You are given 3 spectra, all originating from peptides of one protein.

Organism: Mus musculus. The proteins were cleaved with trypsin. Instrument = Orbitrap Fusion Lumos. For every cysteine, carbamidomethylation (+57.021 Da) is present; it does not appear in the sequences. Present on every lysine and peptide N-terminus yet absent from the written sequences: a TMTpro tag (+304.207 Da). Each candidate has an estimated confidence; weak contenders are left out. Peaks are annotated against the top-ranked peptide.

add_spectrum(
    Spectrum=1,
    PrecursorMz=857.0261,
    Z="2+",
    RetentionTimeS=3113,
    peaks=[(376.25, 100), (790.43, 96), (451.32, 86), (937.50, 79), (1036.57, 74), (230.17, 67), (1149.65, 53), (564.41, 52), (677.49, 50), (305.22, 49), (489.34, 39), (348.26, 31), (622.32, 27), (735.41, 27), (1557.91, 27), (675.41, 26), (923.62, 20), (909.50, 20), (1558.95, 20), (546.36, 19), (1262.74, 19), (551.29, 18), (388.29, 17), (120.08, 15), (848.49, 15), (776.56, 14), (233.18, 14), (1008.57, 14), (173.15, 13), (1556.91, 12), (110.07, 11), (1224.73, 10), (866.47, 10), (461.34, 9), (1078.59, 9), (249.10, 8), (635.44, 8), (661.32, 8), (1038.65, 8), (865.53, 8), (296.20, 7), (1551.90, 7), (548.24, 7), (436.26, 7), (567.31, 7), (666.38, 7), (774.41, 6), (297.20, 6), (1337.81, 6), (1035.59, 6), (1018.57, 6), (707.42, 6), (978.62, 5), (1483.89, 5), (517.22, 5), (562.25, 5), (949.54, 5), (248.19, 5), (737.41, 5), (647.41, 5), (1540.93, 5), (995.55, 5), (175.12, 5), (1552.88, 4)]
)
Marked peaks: 120.08 = imm. F | 305.22 = cleaved tag | 348.26 = a1 | 376.25 = b1 | 451.32 = y1 | 461.34 = a2 | 489.34 = b2 | 546.36 = b3 | 564.41 = y2 | 647.41 = a4 | 675.41 = b4 | 677.49 = y3 | 776.56 = y4 | 790.43 = b5 | 909.50 = a6 | 923.62 = y5 | 937.50 = b6 | 1008.57 = a7 | 1036.57 = b7 | 1038.65 = y6 | 1149.65 = b8 | 1224.73 = y8 | 1262.74 = b9 | 1337.81 = y9
Leading candidate: AIGEDFVLLK (prob. 99%)
Apparently also in the isolation window: MDAILTEAIK [z=2] - 551.29 = b2 | 622.32 = b3 | 635.44 = y3 | 735.41 = b4 | 848.49 = b5 | 865.53 = y5 | 949.54 = b6 | 978.62 = y6 | 1078.59 = b7

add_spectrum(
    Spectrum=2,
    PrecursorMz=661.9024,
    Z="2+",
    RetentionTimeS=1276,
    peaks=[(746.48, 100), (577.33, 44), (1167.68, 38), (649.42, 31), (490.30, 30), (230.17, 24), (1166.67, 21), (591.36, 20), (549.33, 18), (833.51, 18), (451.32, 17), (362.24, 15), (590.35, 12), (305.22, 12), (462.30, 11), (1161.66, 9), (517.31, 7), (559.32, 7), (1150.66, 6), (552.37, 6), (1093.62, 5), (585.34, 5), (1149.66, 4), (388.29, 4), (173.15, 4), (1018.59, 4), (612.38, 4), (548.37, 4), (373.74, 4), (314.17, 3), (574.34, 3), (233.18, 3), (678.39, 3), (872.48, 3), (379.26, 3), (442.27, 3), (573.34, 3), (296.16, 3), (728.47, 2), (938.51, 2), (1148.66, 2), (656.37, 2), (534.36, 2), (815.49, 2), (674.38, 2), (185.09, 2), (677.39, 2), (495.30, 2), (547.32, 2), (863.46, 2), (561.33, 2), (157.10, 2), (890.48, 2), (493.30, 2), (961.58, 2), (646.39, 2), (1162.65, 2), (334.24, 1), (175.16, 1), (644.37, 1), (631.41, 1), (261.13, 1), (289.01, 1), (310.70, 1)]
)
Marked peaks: 157.10 = int. SP-CO | 185.09 = int. SP | 296.16 = int. PPT | 305.22 = cleaved tag | 334.24 = a1 | 362.24 = b1 | 373.74 = y4²⁺ | 451.32 = y1 | 462.30 = a2 | 490.30 = b2 | 534.36 = y2-H2O | 549.33 = a3 | 552.37 = y2 | 559.32 = b3-H2O | 577.33 = b3 | 631.41 = y3-H2O | 646.39 = a4 | 649.42 = y3 | 656.37 = b4-H2O | 674.38 = b4 | 728.47 = y4-H2O | 746.48 = y4 | 815.49 = y5-H2O | 833.51 = y5 | 872.48 = b6
Leading candidate: GQSPPTK (prob. 99%)

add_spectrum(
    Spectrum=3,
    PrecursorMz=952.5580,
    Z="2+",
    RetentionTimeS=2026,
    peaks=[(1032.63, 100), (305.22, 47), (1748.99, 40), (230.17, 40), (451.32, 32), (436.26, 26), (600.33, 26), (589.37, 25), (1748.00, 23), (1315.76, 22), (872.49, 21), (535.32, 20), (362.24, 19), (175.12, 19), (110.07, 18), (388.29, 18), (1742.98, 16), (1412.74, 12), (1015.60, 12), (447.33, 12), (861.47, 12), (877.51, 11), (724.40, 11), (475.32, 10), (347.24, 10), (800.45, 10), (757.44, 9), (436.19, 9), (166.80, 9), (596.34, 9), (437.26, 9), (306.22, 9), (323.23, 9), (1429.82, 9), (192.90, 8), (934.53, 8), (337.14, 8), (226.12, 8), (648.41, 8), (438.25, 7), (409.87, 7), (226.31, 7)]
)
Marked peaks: 175.12 = y1 | 305.22 = cleaved tag | 362.24 = b1 | 447.33 = a2 | 475.32 = b2 | 589.37 = b3 | 600.33 = y5 | 872.49 = b6 | 1015.60 = y6-NH3 | 1032.63 = y6 | 1315.76 = y9
Leading candidate: GINPADKPAWAR (prob. 99%)

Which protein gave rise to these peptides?
Misshapen-like kinase 1 (Mink1, Q9JM52).

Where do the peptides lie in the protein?
GINPADKPAWAR (512-523), AIGEDFVLLK (773-782), GQSPPTK (901-907).

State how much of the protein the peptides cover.
The peptides include 29 of the 1308 residues of the protein (2%).